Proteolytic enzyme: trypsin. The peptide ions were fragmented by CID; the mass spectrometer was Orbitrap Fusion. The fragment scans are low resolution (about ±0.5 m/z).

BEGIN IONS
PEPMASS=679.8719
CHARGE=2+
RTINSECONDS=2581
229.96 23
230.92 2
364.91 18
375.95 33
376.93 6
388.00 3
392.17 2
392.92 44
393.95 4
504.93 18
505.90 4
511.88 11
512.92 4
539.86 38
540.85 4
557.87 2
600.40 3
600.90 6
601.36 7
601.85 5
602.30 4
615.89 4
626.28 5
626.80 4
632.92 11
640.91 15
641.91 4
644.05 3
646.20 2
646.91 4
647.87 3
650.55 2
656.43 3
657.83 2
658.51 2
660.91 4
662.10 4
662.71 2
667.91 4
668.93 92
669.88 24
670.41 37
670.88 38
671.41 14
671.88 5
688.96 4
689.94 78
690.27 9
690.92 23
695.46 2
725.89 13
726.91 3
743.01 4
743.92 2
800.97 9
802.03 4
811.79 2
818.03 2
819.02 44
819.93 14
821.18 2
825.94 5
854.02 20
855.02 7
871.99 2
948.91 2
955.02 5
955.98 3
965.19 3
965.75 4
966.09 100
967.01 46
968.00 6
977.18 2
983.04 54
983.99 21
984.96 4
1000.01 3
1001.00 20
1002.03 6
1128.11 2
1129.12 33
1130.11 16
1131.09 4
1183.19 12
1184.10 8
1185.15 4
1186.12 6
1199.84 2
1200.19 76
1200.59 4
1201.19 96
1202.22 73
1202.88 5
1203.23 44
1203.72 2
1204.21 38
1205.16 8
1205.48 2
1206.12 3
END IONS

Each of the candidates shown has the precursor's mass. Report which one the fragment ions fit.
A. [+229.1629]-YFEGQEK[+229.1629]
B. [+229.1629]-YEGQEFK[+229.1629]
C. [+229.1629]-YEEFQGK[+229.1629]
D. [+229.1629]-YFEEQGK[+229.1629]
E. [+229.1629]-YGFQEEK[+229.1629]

Answer: A, [+229.1629]-YFEGQEK[+229.1629]. A count of matched b and y ions gives 12 for A, 4 for B, 4 for C, 8 for D and 6 for E.

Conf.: 0.95
Ions assigned: 966.09 y6 | 668.93 b3 | 689.94 y4 | 983.04 b6 | 967.01 y6 iso1 | 392.92 b1 | 819.02 y5 | 539.86 b2 | 670.88 prec-H2O^2 | 375.95 y1 | 669.88 b3 iso1 | 983.99 b6 iso1 | 854.02 b5 | 504.93 y2 | 364.91 a1 | 640.91 a3 | 819.93 y5 iso1 | 725.89 b4 | 632.92 y3 | 511.88 a2 | 800.97 y5-H2O | 855.02 b5 iso1 | 376.93 y1 iso1 | 393.95 b1 iso1 | 540.85 b2 iso1 | 505.90 y2 iso1 | 726.91 b4 iso1